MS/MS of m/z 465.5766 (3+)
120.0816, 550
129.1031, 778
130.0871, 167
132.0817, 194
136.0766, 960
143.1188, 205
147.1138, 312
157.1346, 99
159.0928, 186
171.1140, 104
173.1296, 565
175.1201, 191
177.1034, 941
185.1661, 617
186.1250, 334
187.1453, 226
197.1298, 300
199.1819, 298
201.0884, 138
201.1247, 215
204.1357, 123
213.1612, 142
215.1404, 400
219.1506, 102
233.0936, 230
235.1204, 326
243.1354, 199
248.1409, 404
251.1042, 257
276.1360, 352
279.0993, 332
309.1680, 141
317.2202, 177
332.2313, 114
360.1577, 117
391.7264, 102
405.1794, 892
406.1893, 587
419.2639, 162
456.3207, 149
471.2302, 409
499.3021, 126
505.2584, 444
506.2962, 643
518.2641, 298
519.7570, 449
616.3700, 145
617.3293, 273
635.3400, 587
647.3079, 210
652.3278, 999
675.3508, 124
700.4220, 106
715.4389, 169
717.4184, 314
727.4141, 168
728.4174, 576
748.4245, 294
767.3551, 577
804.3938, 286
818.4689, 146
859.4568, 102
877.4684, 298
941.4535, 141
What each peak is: 120.0816 = imm(F), 129.1031 = y(1)-H2O, 130.0871 = y(1)-NH3, 147.1138 = y(1), 177.1034 = a(1), 248.1409 = a(2), 276.1360 = b(2), 309.1680 = y(6)-H2O(2+), 332.2313 = y(3), 405.1794 = b(3), 419.2639 = y(4), 506.2962 = y(5), 518.2641 = b(4), 617.3293 = y(6)-H2O, 635.3400 = y(6), 647.3079 = b(5), 748.4245 = y(7), 859.4568 = y(8)-H2O, 877.4684 = y(8)
Top hit: [Carbamidomethyl]-FAEIEIESSGKK, probability 70%
Observed mass: 1393.708 Da

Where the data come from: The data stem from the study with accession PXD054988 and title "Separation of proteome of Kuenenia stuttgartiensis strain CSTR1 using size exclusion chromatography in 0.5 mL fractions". The sample comes from Candidatus Kuenenia stuttgartensis. Proteolytic enzyme: trypsin. These are HCD spectra acquired on Orbitrap Fusion.